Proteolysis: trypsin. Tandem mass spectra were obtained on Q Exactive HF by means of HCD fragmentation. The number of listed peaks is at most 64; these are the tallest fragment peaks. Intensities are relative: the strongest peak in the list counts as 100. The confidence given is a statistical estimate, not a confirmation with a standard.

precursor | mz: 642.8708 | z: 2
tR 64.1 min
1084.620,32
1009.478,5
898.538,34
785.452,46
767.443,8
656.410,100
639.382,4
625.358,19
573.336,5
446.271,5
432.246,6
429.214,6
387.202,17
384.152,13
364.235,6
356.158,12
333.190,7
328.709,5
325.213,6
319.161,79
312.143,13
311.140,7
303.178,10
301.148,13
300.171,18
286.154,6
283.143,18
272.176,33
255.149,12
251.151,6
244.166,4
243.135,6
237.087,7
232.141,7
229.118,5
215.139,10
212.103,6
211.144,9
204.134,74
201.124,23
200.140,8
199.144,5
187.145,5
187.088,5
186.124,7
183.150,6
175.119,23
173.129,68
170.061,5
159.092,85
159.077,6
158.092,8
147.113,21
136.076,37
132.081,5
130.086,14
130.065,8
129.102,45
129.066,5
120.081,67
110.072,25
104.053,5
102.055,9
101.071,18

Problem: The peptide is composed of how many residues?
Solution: Its length is 11 residues.

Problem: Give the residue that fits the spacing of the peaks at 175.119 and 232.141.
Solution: Gap: 57.022 | Match: glycine (G) | Residue mass: 57.021

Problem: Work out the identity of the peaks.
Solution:
175.119 y1 +R
232.141 y2 +G
333.190 y3 +T
446.271 y4 +L
656.410 y6 +PL
328.709 y6++
785.452 y7 +E
898.538 y8 +L
1084.620 y9 +W
201.124 b2 +TV
387.202 b3 +W
158.092 y1-NH3
639.382 y6-NH3
767.443 y7-H2O
173.129 a2
429.214 int WLE
102.055 imm. E
159.092 imm. W

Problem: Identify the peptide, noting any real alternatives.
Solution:
- TVWLEPLLTGR: confident